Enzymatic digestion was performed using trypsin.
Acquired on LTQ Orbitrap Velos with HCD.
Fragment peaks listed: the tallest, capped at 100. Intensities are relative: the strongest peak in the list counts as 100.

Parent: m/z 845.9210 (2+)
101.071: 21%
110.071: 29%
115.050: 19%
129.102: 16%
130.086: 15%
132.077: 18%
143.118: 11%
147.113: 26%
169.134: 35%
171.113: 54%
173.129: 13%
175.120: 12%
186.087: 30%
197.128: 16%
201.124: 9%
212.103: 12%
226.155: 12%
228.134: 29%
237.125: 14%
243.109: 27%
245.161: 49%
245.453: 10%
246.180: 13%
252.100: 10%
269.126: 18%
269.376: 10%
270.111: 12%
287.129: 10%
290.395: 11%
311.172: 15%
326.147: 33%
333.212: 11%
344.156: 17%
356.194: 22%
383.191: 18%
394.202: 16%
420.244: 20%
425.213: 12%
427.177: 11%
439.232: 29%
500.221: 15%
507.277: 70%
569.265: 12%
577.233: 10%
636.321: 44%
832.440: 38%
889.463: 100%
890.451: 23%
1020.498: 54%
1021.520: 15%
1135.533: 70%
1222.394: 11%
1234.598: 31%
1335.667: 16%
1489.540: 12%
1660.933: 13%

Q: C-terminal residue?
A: K (lysine).

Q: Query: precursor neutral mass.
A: That works out to 1689.827 Da: (m/z − 1.00728) × 2.

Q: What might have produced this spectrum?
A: LGGQTVDMGPVESSSVK 99%

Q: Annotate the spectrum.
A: y9 889.463, y5 507.277, y11 1135.533, y10 1020.498, b2 171.113, y6 636.321, y8 832.440, internal PV-CO 169.134, y12 1234.598, internal GQ 186.087, b5-H2O 439.232, b3 228.134, internal GGQ 243.109, y1 147.113, b4 356.194, Q immonium 101.071, y4 420.244, internal GG 115.050, internal GPVE 383.191, internal GGQT 344.156, internal PV 197.128, y1-H2O 129.102, y1-NH3 130.086, internal TV-CO 173.129, y2 246.180, y3 333.212, a2 143.118, internal TV 201.124